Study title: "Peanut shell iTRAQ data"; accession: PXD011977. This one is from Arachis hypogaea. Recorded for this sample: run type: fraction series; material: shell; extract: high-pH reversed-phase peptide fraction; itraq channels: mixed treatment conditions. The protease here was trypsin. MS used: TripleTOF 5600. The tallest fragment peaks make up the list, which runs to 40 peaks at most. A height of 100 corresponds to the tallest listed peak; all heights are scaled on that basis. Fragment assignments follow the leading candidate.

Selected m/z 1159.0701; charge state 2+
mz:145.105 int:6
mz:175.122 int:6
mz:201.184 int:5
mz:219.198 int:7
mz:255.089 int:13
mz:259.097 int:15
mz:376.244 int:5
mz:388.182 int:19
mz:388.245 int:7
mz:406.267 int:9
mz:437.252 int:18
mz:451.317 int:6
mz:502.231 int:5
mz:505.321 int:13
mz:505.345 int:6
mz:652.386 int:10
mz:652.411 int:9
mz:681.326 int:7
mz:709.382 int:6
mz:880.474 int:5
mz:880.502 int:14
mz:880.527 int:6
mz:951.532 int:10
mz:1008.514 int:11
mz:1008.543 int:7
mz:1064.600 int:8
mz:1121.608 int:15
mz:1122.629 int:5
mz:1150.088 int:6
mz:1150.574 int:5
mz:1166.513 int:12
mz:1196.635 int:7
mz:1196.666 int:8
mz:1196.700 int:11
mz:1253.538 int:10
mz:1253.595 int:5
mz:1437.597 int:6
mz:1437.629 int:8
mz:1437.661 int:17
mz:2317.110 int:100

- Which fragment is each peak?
  175.122 y1, 406.267 b1, 437.252 y3, 505.321 b2, 652.386 b3, 681.326 y5, 880.502 b5, 951.532 b6, 1150.088 precursor-18^2+, 1150.574 precursor-17^2+, 1166.513 y9, 1253.538 y10, 1437.661 y12

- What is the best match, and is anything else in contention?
  [iTRAQ8plex]-TVFIDALSPSWDEDYVR (firm, 99%)

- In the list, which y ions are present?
  y1, y3, y5, y9, y10 and y12.